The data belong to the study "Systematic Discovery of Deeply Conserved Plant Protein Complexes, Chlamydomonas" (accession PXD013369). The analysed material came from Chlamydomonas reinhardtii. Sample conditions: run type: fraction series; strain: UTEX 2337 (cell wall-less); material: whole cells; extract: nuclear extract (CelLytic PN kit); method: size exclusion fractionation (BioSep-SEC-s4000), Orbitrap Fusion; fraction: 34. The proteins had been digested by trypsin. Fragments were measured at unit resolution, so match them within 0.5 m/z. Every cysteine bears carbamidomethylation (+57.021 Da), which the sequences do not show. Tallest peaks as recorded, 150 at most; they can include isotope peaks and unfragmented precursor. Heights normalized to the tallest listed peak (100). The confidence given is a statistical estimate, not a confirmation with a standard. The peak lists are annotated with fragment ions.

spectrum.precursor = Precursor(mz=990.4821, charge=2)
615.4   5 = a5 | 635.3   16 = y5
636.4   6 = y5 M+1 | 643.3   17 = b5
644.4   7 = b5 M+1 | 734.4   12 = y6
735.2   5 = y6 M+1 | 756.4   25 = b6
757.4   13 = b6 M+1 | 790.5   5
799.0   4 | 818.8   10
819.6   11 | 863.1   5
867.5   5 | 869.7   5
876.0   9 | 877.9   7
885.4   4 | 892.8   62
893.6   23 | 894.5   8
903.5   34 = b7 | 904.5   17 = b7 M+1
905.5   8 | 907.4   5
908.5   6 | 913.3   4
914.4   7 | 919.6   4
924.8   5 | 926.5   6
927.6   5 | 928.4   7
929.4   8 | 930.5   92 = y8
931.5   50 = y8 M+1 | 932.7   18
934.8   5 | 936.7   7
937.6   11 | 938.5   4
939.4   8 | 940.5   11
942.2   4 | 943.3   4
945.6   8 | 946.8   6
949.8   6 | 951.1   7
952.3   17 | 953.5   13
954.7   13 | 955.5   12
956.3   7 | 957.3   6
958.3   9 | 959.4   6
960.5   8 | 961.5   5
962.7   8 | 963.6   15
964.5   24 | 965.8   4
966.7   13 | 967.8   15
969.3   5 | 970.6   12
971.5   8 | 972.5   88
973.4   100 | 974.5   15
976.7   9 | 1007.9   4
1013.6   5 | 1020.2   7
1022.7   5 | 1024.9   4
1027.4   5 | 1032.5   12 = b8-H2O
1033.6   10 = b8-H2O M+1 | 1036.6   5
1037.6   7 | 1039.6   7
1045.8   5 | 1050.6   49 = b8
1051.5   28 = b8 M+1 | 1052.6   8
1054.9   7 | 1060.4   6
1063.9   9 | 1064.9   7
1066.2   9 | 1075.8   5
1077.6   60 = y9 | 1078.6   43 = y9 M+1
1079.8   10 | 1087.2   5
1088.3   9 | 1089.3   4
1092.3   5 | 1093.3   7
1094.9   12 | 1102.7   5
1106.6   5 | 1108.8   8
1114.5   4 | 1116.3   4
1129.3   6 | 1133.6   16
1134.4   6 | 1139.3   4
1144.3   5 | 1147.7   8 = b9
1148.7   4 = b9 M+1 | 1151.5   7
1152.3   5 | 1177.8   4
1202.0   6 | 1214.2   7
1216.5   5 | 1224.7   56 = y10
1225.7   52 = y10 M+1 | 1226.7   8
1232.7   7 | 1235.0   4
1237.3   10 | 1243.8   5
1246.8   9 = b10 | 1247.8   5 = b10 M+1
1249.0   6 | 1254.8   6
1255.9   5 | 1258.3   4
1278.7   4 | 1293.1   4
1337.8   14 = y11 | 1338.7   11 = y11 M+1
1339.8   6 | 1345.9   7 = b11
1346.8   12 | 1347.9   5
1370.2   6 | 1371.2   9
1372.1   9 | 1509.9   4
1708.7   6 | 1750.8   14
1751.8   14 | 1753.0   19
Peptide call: DILDWIFFPVVNEGCR
ID confidence: 99%
Modified residues: only the fixed ones; Molecular formula: C92H134N22O25S; Calculated monoisotopic mass: 1978.9611 Da; Error: -5.8 ppm; From protein: Uncharacterized protein (CHLRE_16g695050v5, A0A2K3CS97); Location: 632-647